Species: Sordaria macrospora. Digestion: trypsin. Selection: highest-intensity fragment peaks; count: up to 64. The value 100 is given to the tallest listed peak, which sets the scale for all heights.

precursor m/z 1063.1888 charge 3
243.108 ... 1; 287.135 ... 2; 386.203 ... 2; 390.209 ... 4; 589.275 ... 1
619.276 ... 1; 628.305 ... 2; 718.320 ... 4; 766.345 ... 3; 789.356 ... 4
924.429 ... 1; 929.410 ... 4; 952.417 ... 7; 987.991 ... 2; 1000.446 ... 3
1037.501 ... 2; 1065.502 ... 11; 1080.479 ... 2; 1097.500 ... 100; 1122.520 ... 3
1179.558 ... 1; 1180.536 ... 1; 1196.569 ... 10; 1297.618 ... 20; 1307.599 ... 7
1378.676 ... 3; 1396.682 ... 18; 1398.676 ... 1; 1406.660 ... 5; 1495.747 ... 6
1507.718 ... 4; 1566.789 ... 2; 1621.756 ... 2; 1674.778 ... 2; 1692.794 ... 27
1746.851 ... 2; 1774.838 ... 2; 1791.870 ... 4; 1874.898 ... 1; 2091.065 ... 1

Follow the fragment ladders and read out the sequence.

A neutral mass of 3186.545 Da follows from the precursor at m/z 1063.1888 with charge 3+.

y series read C-terminus first; origin at water plus a proton (19.018):
y(n) 390.209: +371.191 = an unassigned stretch
y(n) 619.276: +229.067 = a mass that would fit D + N
y(n) 766.345: +147.069 = F
y(n) 929.410: +163.065 = Y
y(n) 1000.446: +71.036 = A
y(n) 1097.500: +97.054 = P
y(n) 1196.569: +99.069 = V
y(n) 1297.618: +101.049 = T
y(n) 1396.682: +99.064 = V
y(n) 1495.747: +99.065 = V
y(n) 1566.789: +71.042 = A
What remains between the final y ion and the whole peptide (MH+)? 1620.76 = an unassigned stretch

Stepping through the b ions from the N-terminus, beginning from a proton (1.007):
b(n) 589.275: +588.268 = an unassigned stretch
b(n) 718.320: +129.045 = E
b(n) 789.356: +71.036 = A
b(n) 952.417: +163.061 = Y
b(n) 1065.502: +113.085 = L/I
b(n) 1122.520: +57.018 = G
b(n) 1179.558: +57.038 = G
b(n) 1307.599: +128.041 = Q
b(n) 1406.660: +99.061 = V
b(n) 1507.718: +101.058 = T
b(n) 1621.756: +114.038 = N
b(n) 1692.794: +71.038 = A
b(n) 1791.870: +99.076 = V
b(n) 2091.065: +299.195 = an unassigned stretch

Combined: [588.268]EAYLGGQVTNAVVTVPAYF[229.067][371.191]. These steps give only the mass of each gap. Read L as L or I.

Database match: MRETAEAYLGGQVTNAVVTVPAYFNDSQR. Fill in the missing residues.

Gap 588.268 -> MRETA (588.269)
Gap 229.067 -> ND (229.070)
Gap 371.191 -> SQR (371.192)
Calculated mass 3186.540 Da; observed 3186.545 Da.

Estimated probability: 0.99
Ion assignments:
390.21,y3+
619.28,y5+
766.35,y6+
929.41,y7+
1000.45,y8+
1097.50,y9+
1196.57,y10+
1297.62,y11+
1396.68,y12+
1495.75,y13+
1566.79,y14+
589.28,b5+
718.32,b6+
789.36,b7+
952.42,b8+
1065.50,b9+
1122.52,b10+
1179.56,b11+
1307.60,b12+
1406.66,b13+
1507.72,b14+
1621.76,b15+
1692.79,b16+
1791.87,b17+
2091.07,b20+
1080.48,y9-NH3+
1378.68,y12-H2O+
1674.78,b16-H2O+
1774.84,b17-NH3+
987.99,b19-NH3++
924.43,a8+
1037.50,a9+
243.11,internal GGQ
287.14,internal TNA
386.20,internal GQVT